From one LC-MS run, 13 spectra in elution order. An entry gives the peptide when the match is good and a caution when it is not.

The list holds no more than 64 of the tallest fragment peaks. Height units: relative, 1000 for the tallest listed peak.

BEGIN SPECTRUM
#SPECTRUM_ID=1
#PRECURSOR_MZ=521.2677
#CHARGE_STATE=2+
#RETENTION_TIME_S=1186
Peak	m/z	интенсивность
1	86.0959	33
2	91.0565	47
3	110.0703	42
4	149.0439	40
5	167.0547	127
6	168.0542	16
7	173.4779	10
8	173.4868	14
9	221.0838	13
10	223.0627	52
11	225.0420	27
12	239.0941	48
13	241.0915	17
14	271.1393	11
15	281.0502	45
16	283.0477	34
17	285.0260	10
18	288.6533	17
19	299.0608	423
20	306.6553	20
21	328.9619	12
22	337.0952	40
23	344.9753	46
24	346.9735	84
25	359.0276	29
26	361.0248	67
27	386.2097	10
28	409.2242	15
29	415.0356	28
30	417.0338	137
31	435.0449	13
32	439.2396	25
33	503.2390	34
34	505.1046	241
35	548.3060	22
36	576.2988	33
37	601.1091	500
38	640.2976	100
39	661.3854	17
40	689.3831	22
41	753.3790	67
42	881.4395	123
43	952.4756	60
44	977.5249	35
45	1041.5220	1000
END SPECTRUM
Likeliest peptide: RM(ox)AQHLQAA - 0.90
Error: +2.2 ppm
Matched intensity: 41%
Protein match: U3 small nucleolar ribonucleoprotein protein IMP3 (IMP3, Q9NV31)
Species: Homo sapiens
Labelled peaks: 86.0959 immonium L/I; 110.0703 immonium H; 271.1393 y3-H2O; 439.2396 b4-CH4SO; 503.2390 b4; 576.2988 b5-CH4SO; 640.2976 b5; 689.3831 b6-CH4SO; 753.3790 b6; 881.4395 b7; 952.4756 b8; 1041.5220 precursor

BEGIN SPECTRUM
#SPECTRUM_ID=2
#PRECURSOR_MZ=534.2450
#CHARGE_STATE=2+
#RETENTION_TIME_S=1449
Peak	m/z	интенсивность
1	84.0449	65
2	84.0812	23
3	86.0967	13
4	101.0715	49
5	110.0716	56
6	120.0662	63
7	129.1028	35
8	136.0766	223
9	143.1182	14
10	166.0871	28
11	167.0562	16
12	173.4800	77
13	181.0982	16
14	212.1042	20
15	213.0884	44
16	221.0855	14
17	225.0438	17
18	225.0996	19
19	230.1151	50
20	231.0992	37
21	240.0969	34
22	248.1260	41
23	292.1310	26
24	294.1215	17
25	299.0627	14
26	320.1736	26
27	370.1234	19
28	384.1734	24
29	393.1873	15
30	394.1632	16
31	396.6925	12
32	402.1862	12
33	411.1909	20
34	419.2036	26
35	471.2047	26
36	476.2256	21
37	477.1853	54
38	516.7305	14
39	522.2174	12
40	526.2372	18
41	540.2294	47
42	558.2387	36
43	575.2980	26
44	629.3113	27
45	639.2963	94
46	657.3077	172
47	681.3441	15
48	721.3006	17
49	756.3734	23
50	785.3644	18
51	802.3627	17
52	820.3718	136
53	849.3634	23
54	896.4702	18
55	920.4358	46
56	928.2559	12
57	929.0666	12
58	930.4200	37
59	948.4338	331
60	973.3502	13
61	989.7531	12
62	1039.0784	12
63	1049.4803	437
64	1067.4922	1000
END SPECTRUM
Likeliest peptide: VM(ox)HSSVYQT - 0.99
Error: +0.1 ppm
Matched intensity: 68%
Protein match: Roquin-2 (RC3H2, Q9HBD1)
Species: Homo sapiens
Labelled peaks: 84.0449 immonium Q-NH3; 101.0715 immonium Q; 110.0716 immonium H; 120.0662 y1; 136.0766 immonium Y; 230.1151 y2-H2O; 231.0992 y2-NH3; 248.1260 y2; 320.1736 b3-CH4SO; 384.1734 b3; 394.1632 y3-NH3; 411.1909 y3; 471.2047 b4; 540.2294 b5-H2O; 558.2387 b5; 629.3113 a6; 639.2963 b6-H2O; 657.3077 b6; 756.3734 b7-CH4SO; 802.3627 b7-H2O; 820.3718 b7; 920.4358 a8; 930.4200 b8-H2O; 948.4338 b8; 1067.4922 precursor

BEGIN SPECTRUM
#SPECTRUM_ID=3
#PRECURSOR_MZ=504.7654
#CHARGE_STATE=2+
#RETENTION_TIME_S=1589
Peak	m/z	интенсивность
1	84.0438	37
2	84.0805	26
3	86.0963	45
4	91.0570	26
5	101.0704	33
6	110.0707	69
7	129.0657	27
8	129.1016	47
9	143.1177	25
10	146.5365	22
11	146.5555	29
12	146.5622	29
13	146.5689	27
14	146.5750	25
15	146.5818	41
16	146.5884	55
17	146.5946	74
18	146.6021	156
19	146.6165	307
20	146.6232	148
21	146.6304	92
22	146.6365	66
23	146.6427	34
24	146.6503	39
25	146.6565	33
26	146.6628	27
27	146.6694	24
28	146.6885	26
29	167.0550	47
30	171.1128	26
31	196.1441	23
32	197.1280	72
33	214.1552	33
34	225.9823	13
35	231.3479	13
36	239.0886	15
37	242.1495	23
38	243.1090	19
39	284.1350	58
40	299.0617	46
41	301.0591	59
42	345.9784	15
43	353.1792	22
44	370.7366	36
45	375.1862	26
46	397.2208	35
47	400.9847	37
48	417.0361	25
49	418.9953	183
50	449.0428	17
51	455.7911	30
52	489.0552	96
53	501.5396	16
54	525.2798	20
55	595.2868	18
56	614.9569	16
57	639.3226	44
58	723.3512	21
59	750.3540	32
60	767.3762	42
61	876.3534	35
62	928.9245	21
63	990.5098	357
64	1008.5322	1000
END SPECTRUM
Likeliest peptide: QIQNQIHGA - 0.90
Error: +1.4 ppm
Matched intensity: 13%
Protein match: Intermembrane lipid transfer protein VPS13A (VPS13A, Q96RL7)
Species: Homo sapiens
Labelled peaks: 84.0438 immonium Q-NH3; 86.0963 immonium L/I; 101.0704 a1; 110.0707 immonium H; 129.0657 y2-H2O; 214.1552 a2; 242.1495 b2; 284.1350 y3; 353.1792 b3-NH3; 397.2208 y4; 525.2798 y5; 595.2868 b5-NH3; 639.3226 y6; 750.3540 y7-NH3; 767.3762 y7

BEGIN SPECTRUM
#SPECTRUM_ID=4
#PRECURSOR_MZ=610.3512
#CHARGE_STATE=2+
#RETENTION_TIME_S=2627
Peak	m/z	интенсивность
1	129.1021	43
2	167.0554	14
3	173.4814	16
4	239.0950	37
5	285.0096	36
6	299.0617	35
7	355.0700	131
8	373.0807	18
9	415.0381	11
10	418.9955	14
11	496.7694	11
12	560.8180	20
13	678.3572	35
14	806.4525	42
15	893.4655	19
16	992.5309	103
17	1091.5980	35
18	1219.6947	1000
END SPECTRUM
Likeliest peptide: KVWKEQFRV - 0.90
Error: +0.4 ppm
Matched intensity: 76%
Protein match: F-box only protein 21 (FBXO21, O94952)
Species: Homo sapiens
Labelled peaks: 496.7694 y7 2+; 678.3572 y5; 806.4525 y6; 992.5309 y7; 1091.5980 y8; 1219.6947 precursor

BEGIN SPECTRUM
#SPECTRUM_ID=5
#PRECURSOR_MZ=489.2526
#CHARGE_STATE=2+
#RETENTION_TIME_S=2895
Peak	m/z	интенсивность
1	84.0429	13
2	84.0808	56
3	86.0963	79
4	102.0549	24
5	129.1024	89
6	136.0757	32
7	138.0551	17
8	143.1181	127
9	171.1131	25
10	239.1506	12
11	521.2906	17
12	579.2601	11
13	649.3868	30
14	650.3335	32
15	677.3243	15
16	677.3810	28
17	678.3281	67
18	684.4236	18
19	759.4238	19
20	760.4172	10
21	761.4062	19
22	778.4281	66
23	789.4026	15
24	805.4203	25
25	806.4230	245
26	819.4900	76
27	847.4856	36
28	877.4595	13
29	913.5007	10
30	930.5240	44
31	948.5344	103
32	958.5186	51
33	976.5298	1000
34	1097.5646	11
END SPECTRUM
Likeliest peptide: AM(ox)DLGIDKV - 0.60
Labelled peaks: 84.0808 immonium K-NH3; 86.0963 immonium L/I; 759.4238 y7

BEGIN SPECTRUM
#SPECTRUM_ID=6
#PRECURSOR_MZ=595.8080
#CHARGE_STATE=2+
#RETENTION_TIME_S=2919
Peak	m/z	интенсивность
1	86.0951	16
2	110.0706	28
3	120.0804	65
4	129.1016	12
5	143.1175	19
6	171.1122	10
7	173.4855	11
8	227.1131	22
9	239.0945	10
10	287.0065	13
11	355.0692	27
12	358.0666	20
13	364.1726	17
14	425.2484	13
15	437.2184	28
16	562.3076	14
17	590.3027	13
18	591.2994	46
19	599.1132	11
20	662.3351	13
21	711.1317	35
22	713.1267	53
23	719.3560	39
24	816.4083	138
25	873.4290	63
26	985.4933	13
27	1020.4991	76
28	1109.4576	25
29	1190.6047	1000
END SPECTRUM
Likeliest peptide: GLFGPGAGGLHHA - 0.99
Error: +1.9 ppm
Matched intensity: 85%
Protein match: Zinc finger protein ZIC 2 (ZIC2, O95409)
Species: Homo sapiens
Labelled peaks: 86.0951 immonium L/I; 110.0706 immonium H; 120.0804 immonium F; 143.1175 a2; 171.1122 b2; 227.1131 y2; 364.1726 y3; 437.2184 y10 2+; 591.2994 y6; 662.3351 y7; 719.3560 y8; 816.4083 y9; 873.4290 y10; 1020.4991 y11; 1190.6047 precursor

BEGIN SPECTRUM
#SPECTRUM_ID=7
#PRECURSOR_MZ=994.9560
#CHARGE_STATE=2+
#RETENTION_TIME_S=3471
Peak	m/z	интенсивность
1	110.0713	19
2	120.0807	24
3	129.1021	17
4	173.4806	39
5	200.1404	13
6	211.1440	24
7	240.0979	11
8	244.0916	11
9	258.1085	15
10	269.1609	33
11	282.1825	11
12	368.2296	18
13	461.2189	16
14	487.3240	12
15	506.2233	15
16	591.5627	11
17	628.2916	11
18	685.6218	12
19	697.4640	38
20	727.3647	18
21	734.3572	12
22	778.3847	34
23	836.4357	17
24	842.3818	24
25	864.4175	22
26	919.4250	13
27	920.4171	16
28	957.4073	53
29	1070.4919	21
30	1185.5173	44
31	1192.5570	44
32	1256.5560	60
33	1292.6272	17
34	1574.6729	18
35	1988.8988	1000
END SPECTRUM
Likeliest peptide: FTQEQVADIDGQYAM(ox)TR - 0.90
Error: +1.5 ppm
Matched intensity: 75%
Protein match: Catenin beta-1 (CTNNB1, P35222)
Species: Homo sapiens
Labelled peaks: 120.0807 immonium F; 506.2233 b4; 778.3847 y7-CH4SO; 842.3818 y7; 957.4073 y8; 1070.4919 y9; 1185.5173 y10; 1192.5570 y11-CH4SO; 1256.5560 y11; 1988.8988 precursor

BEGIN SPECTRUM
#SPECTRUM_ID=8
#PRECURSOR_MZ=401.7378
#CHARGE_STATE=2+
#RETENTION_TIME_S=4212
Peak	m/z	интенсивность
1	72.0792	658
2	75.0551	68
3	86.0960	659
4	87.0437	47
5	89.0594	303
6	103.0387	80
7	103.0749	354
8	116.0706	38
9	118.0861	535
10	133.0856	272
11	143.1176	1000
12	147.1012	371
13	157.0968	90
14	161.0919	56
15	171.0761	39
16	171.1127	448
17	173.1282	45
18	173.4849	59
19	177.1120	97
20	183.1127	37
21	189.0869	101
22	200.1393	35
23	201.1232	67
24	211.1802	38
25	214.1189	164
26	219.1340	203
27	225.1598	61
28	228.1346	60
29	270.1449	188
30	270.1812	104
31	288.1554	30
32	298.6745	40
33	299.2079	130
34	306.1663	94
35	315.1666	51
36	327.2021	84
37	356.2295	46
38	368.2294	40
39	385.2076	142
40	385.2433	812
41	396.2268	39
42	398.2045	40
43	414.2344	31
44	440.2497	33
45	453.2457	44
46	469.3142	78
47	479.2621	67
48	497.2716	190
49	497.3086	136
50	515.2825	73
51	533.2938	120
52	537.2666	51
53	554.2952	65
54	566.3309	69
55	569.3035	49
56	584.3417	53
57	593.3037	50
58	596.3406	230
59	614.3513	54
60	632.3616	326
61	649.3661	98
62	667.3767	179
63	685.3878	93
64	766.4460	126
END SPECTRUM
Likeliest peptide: GIVGGLSTV - 0.98
Error: +1.8 ppm
Matched intensity: 57%
Protein match: Growth hormone-inducible transmembrane protein (GHITM, Q9H3K2)
Species: Homo sapiens
Labelled peaks: 72.0792 immonium V; 86.0960 immonium L/I; 118.0861 y1; 143.1176 a2; 157.0968 VG internal; 161.0919 ST-CO internal; 171.0761 ST-H2O internal; 171.1127 b2; 189.0869 ST internal; 201.1232 y2-H2O; 214.1189 VGG internal; 219.1340 y2; 228.1346 GGL internal; 270.1812 b3; 288.1554 y3-H2O; 299.2079 a4; 306.1663 y3; 315.1666 GGLS internal; 327.2021 b4; 469.3142 a6; 497.3086 b6; 515.2825 y6-H2O; 533.2938 y6; 566.3309 b7-H2O; 584.3417 b7; 614.3513 y7-H2O; 632.3616 y7; 667.3767 b8-H2O; 685.3878 b8

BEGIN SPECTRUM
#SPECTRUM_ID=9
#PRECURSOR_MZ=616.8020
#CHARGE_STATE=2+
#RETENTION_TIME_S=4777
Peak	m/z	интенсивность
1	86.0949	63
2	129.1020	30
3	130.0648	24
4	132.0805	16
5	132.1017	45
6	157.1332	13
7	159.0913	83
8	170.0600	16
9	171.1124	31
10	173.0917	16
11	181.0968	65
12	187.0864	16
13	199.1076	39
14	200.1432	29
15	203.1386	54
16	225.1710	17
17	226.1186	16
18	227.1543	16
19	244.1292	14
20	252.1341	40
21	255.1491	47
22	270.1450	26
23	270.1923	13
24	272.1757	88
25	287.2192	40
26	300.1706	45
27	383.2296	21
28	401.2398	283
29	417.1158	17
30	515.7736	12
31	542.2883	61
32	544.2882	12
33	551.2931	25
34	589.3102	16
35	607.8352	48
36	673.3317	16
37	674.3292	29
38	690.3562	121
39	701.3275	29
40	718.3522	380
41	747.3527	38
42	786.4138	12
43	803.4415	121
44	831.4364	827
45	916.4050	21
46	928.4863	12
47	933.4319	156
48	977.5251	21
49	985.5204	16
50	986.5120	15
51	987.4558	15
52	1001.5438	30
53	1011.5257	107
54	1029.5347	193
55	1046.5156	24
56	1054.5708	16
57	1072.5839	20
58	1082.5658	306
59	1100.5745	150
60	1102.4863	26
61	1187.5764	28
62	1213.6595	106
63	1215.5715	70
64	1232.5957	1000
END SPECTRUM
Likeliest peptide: WLWEEDKNL - 0.90
Error: +1.7 ppm
Matched intensity: 30%
Protein match: Telomeric repeat-binding factor 1 (TERF1, P54274)
Species: Homo sapiens
Labelled peaks: 86.0949 immonium L/I; 132.1017 y1; 159.0913 immonium W; 272.1757 a2; 300.1706 b2; 747.3527 y6; 916.4050 y7-NH3; 933.4319 y7; 987.4558 b7; 1046.5156 y8; 1232.5957 precursor

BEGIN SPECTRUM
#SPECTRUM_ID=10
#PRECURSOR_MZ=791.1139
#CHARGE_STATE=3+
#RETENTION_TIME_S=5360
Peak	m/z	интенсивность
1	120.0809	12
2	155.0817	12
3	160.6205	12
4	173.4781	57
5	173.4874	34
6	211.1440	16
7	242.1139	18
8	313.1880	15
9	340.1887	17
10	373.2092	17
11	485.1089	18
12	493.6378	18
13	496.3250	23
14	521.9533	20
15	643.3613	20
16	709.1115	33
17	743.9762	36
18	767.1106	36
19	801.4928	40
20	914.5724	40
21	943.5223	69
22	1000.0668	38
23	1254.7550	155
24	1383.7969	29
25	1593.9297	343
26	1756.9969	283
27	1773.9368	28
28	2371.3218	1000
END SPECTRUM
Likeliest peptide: ATSILEYPIEPSGVLGAVATKVR - 0.90
Error: +1.7 ppm
Matched intensity: 85%
Protein match: KH domain-containing RNA-binding protein QKI (QKI, Q96PU8)
Species: Homo sapiens
Labelled peaks: 155.0817 b2-H2O; 211.1440 PI internal; 242.1139 b3-H2O; 340.1887 PIE internal; 373.2092 b4; 801.4928 y8; 914.5724 y9; 943.5223 y18 2+; 1000.0668 y19 2+; 1254.7550 y13; 1383.7969 y14; 1593.9297 y16; 1756.9969 y17; 2371.3218 precursor

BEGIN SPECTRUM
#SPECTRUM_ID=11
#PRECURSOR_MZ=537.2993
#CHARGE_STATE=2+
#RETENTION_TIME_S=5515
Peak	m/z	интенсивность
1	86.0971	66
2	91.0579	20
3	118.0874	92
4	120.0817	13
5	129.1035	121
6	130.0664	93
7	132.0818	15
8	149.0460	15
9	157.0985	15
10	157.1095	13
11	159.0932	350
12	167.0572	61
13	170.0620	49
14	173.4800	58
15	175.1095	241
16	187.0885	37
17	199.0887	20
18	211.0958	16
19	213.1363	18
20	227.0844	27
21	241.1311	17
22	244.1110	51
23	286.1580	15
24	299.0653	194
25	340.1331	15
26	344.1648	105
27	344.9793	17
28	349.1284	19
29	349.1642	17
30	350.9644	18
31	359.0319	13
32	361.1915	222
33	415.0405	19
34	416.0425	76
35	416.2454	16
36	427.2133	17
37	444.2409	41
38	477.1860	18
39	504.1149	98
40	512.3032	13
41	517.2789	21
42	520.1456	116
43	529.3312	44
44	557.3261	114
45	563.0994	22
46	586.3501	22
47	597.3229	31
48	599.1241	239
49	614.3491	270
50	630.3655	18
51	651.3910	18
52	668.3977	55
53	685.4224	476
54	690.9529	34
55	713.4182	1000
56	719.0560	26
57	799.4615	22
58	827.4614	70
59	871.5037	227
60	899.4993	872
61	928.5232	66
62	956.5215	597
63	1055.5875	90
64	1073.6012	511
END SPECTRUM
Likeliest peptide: RTWLGVWGV - 0.99
Error: +2.1 ppm
Matched intensity: 74%
Protein match: ATPase inhibitor, mitochondrial (ATP5IF1, Q9UII2)
Species: Homo sapiens
Labelled peaks: 86.0971 immonium L/I; 118.0874 y1; 157.0985 y2-H2O; 159.0932 immonium W; 175.1095 y2; 241.1311 b2-NH3; 244.1110 WG internal; 286.1580 VW internal; 361.1915 y3; 416.2454 a3; 427.2133 b3-NH3; 444.2409 b3; 517.2789 y5; 529.3312 a4; 557.3261 b4; 586.3501 a5; 597.3229 b5-NH3; 614.3491 b5; 630.3655 y6; 685.4224 a6; 713.4182 b6; 871.5037 a7; 899.4993 b7; 928.5232 a8; 956.5215 b8; 1073.6012 precursor

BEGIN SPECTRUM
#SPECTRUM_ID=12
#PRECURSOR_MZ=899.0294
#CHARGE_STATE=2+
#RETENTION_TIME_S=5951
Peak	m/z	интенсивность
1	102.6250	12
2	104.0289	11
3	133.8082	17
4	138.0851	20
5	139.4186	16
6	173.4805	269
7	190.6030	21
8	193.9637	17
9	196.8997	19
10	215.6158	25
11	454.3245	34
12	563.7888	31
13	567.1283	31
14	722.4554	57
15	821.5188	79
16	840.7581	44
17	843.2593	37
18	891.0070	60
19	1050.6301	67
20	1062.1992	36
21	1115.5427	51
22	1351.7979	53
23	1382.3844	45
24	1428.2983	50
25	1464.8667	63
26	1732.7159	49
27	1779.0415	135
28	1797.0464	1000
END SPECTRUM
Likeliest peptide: RLLEPLVTQVTTLVNT - 0.90
Error: +1.9 ppm
Matched intensity: 56%
Labelled peaks: 722.4554 b6; 821.5188 b7; 1050.6301 b9; 1351.7979 b12; 1464.8667 b13; 1797.0464 precursor

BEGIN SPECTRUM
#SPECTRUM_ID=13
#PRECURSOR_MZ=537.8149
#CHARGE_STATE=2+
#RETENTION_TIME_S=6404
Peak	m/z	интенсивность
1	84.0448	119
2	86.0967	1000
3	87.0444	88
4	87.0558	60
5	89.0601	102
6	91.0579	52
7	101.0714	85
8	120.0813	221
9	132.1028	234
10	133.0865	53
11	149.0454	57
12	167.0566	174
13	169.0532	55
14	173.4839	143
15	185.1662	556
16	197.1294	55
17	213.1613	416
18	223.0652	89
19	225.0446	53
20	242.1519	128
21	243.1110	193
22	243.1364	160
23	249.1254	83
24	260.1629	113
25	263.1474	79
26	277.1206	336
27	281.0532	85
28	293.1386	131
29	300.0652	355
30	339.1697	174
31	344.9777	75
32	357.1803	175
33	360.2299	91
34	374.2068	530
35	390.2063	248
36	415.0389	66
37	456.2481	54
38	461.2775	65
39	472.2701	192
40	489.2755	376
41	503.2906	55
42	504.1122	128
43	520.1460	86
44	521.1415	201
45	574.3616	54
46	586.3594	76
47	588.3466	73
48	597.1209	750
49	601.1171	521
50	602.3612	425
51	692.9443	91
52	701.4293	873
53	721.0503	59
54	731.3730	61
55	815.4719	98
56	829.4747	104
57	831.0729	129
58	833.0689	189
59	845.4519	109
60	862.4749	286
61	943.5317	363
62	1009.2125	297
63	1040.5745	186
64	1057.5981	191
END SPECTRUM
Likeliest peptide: LVFELVNQL - 0.99
Error: +2.9 ppm
Matched intensity: 59%
Protein match: Protein mono-ADP-ribosyltransferase TIPARP (TIPARP, Q7Z3E1)
Species: Homo sapiens
Labelled peaks: 84.0448 immonium E-H2O; 86.0967 immonium L/I; 87.0558 immonium N; 101.0714 immonium Q; 120.0813 immonium F; 132.1028 y1; 185.1662 a2; 213.1613 b2; 242.1519 y2-H2O; 243.1110 NQ internal; 243.1364 y2-NH3; 249.1254 FE-CO internal; 260.1629 y2; 277.1206 FE internal; 357.1803 y3-NH3; 360.2299 b3; 374.2068 y3; 390.2063 FEL internal; 456.2481 y4-NH3; 461.2775 a4; 489.2755 b4; 574.3616 a5; 586.3594 y5; 602.3612 b5; 701.4293 b6; 815.4719 b7; 845.4519 y7-NH3; 862.4749 y7; 943.5317 b8

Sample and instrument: Sample origin: Homo sapiens. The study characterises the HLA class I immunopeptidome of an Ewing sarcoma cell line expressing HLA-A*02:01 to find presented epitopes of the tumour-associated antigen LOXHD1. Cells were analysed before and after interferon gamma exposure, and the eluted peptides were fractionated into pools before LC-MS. Sample conditions: run type: fraction series; strain: SK-N-MC expressing HLA-A*02:01; material: cells; health: Ewing sarcoma; treatment: untreated; extract: HLA class I peptides (bb7.2 immunoprecipitation); fraction: 10. Keep in mind that nobody digested this sample with a protease before measuring it. Instrument: Orbitrap Fusion.